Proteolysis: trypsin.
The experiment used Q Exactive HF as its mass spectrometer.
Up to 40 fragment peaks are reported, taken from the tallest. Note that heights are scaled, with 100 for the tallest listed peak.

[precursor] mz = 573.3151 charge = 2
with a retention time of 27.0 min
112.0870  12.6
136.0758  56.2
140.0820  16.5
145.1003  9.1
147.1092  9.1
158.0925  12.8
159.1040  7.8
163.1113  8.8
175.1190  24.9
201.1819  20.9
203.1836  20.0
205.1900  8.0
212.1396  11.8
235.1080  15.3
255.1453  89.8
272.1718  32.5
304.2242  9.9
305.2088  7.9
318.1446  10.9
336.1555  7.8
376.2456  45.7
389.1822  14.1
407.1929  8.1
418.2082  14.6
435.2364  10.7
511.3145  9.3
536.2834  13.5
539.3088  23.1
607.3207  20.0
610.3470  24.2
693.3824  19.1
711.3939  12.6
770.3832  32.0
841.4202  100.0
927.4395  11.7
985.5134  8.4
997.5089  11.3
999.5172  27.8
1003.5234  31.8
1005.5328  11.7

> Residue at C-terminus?
R = arginine.

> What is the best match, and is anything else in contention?
  [+304.2054]-AYATYPR (prob. 99%)

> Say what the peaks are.
175.1190 y1, 272.1718 y2, 435.2364 y3, 536.2834 y4, 607.3207 y5, 770.3832 y6, 376.2456 b1, 539.3088 b2, 610.3470 b3, 711.3939 b4, 158.0925 y1-NH3, 255.1453 y2-NH3, 418.2082 y3-NH3, 693.3824 b4-H2O, 511.3145 a2, 235.1080 internal YA, 318.1446 internal YAT-H2O, 336.1555 internal YAT, 112.0870 imm. R-NH3, 136.0758 imm. Y

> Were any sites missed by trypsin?
No missed sites.